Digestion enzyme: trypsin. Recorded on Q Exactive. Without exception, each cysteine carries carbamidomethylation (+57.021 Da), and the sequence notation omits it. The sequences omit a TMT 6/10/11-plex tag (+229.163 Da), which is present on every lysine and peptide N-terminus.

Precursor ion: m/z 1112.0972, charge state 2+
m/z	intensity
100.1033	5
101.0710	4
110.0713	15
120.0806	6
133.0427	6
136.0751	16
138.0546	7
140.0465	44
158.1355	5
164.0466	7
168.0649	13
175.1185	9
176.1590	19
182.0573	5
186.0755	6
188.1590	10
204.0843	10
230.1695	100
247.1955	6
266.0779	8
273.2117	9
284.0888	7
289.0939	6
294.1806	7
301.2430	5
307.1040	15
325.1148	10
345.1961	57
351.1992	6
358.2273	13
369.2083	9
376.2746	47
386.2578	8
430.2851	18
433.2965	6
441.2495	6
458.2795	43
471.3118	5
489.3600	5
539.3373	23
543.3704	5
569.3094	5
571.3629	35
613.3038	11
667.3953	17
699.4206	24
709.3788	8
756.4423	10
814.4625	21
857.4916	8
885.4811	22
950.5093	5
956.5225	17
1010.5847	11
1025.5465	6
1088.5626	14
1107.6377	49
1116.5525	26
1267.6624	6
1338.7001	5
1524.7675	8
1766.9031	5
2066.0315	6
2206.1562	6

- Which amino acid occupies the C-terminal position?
  The residue is lysine (K).

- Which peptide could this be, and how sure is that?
  - DILQGEACPPVFQYK (very high, 99%)

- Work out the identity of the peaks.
  376.2746 (y1) | 539.3373 (y2) | 667.3953 (y3) | 814.4625 (y4) | 1010.5847 (y6) | 1107.6377 (y7) | 1267.6624 (y8) | 1338.7001 (y9) | 1524.7675 (y11) | 345.1961 (b1) | 458.2795 (b2) | 571.3629 (b3) | 699.4206 (b4) | 756.4423 (b5) | 885.4811 (b6) | 956.5225 (b7) | 1116.5525 (b8) | 430.2851 (a2) | 543.3704 (a3) | 857.4916 (a6) | 1088.5626 (a8) | 294.1806 (internal-PPV) | 441.2495 (internal-PPVF) | 569.3094 (internal-PPVFQ) | 101.0710 (immonium Q) | 120.0806 (immonium F) | 133.0427 (immonium C(cam)) | 136.0751 (immonium Y) | 230.1695 (cleaved tag)

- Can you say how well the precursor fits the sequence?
  We calculate m/z 1112.0978, so the error is -0.6 ppm.